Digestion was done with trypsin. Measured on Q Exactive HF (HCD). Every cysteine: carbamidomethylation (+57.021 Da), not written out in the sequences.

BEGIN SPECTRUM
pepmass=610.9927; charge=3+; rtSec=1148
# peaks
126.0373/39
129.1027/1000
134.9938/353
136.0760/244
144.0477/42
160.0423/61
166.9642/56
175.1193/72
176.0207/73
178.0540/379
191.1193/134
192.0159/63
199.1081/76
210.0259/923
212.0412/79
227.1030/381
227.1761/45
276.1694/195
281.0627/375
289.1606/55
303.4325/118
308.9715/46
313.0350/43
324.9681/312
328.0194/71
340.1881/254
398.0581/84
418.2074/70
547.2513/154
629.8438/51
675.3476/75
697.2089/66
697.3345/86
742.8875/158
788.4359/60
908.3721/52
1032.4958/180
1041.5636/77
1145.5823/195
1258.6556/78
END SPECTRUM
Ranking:
1. AFKPEIIEDLKEENR, near certain, 99%
PTMs: none
Elemental formula: C81H131N21O27
Intensity explained: 19%
Bonds covered: 10 of 14
Order not shown by the fragments: A1-K3, P4-E5, E8-D9
Annotated peaks: 175.1193 -> y1+; 191.1193 -> a2+; 289.1606 -> y2+; 418.2074 -> y3+; 547.2513 -> y4+; 629.8438 -> y10++; 675.3476 -> y5+; 742.8875 -> y12++; 788.4359 -> y6+; 1032.4958 -> y8+; 1145.5823 -> y9+; 1258.6556 -> y10+